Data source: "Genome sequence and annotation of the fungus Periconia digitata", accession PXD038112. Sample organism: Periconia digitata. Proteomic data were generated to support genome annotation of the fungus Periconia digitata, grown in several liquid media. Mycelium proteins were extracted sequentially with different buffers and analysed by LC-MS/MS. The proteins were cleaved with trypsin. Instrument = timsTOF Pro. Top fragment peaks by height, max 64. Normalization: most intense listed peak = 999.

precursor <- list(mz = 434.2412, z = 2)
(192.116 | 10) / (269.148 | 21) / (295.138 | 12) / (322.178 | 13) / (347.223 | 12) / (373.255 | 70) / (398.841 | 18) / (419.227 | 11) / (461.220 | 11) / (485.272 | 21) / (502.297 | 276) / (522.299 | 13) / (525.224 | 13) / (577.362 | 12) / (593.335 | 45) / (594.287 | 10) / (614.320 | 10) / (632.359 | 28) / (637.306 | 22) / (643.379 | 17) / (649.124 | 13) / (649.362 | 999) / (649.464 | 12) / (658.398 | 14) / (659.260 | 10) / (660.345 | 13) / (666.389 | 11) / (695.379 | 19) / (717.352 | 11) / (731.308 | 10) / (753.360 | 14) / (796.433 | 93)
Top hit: AFFEVVR
P(correct): 0.90
Modified residues: none | Chemical formula: C42H62N10O10 | Calculated mass: 866.4650 Da | Error: +3.2 ppm | Bond coverage: 5 of 6 | From protein: Uncharacterized protein (PDIGIT_LOCUS8084, A0A9W4UGP8) | Residues: 523-529 | Organism: Periconia digitata | Observed mass: 866.468 Da
Assigned peaks: 649.362 y(5); 502.297 y(4); 796.433 y(6); 373.255 y(3); 485.272 y(4)-NH3; 594.287 b(5)